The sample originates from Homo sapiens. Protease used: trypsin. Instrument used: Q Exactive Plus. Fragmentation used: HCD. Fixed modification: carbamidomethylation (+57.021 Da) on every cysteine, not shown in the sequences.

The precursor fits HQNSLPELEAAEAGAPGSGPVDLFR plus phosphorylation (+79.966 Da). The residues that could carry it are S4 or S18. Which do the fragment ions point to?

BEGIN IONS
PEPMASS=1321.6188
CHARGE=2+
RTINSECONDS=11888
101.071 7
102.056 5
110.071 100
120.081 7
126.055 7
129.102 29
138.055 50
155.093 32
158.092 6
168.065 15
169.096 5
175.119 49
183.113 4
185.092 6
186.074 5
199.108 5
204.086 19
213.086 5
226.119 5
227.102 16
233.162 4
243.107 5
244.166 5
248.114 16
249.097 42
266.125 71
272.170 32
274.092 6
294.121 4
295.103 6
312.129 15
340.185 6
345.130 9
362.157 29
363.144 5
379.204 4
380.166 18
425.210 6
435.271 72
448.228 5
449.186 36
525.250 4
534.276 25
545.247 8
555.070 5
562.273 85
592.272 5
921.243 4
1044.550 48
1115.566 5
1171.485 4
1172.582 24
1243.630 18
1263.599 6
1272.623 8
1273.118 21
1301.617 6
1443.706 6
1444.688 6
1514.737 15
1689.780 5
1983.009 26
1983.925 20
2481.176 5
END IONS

The assignment to S4 agrees with y10 at 1044.550, y13 at 1243.630 and y20 at 1983.009, while the assignment to S18 does not. Answer: S4 (HQNS[Phospho]LPELEAAEAGAPGSGPVDLFR).

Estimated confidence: 98%
Annotation: 101.071 = imm(Q) | 102.056 = imm(E) | 110.071 = imm(H) | 120.081 = imm(F) | 158.092 = y1-NH3 | 169.096 = int. AP | 175.119 = y1 | 199.108 = int. PE-CO | 226.119 = int. GAP | 227.102 = int. PE | 243.107 = int. QN | 248.114 = b2-H2O | 249.097 = b2-NH3 | 266.125 = b2 | 340.185 = int. LPE | 362.157 = b3-H2O | 363.144 = b3-NH3 | 380.166 = b3 | 435.271 = y3 | 449.186 = b4-H3PO4 | 562.273 = b5-H3PO4 | 1044.550 = y10 | 1115.566 = y11 | 1172.582 = b11-H3PO4 | 1243.630 = y13 | 1272.623 = p-H3PO4++ | 1273.118 = p-H3PO4++ isotope | 1301.617 = b12-H3PO4 | 1443.706 = y15 | 1514.737 = y16 | 1983.009 = y20